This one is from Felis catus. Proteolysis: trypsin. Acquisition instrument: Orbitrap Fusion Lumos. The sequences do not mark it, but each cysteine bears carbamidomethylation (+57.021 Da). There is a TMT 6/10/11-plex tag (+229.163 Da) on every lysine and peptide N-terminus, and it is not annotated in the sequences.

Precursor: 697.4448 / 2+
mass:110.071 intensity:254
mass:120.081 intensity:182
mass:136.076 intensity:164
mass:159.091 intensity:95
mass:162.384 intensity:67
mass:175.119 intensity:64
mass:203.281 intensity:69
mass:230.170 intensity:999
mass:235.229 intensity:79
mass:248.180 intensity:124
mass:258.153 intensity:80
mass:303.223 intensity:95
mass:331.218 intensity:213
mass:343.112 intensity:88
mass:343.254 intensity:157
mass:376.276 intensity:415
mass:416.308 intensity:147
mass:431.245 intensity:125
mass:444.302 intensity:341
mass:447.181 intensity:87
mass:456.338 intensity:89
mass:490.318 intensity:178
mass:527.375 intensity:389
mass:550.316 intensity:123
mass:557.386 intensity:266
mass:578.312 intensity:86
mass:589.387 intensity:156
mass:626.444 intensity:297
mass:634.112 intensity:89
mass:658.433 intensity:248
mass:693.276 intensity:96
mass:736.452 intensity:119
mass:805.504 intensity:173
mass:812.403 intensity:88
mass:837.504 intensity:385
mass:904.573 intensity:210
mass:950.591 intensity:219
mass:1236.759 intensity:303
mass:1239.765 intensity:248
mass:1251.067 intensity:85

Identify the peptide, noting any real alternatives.
- TLITFVNK, 99%

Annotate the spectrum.
230.17 (whole tag), 376.28 (y1), 837.50 (y5), 444.30 (b2), 557.39 (b3), 658.43 (b4), 950.59 (y6), 331.22 (b1), 904.57 (b6), 120.08 (Imm-F), 490.32 (y2), 805.50 (b5), 589.39 (y3), 416.31 (a2), 736.45 (y4), 303.22 (a1)

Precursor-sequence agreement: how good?
The deviation from the calculated m/z of 697.4446 is +0.3 ppm.

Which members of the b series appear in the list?
b1, b2, b3, b4, b5 and b6.